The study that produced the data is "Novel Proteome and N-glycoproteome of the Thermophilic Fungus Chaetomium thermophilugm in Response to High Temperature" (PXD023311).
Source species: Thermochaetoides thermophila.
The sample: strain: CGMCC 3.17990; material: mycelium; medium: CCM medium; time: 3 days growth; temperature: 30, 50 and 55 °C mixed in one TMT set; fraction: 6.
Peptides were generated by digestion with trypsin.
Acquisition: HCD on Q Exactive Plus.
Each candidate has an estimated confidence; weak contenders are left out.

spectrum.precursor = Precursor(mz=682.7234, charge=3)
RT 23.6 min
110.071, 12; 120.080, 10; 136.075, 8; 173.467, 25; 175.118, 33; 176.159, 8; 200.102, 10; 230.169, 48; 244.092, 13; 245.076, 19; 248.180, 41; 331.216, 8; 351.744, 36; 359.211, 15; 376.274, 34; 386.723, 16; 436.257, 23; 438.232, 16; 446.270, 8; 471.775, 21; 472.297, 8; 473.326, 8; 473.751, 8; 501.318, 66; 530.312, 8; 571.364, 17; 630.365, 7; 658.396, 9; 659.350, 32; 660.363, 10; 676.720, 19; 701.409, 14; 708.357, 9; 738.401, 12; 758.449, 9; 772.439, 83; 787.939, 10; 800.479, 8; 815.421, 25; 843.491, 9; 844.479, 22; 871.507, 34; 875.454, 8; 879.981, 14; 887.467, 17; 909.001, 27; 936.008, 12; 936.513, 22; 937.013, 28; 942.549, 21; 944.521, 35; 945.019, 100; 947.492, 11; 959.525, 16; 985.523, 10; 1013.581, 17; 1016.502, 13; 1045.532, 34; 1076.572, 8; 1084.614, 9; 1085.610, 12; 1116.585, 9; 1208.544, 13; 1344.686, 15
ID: [+229.1629]-ELVSNASDALD[+57.0215]K[+229.1629]IR
Confidence: 0.70
Close rivals: something else - 0.30
Observed mass: 2045.148 Da
Ion assignments: 175.118: y1, 230.169: whole tag, 331.216: a1, 359.211: b1, 472.297: b2, 501.318: y6²⁺, 571.364: b3, 658.396: b4, 676.720: precursor-H2O³⁺, 738.401: y11²⁺, 772.439: b5, 787.939: y12²⁺, 800.479: y4-NH3, 844.479: y13²⁺, 879.981: b12²⁺, 936.513: b13²⁺, 937.013: b13²⁺+i, 1045.532: b8, 1116.585: b9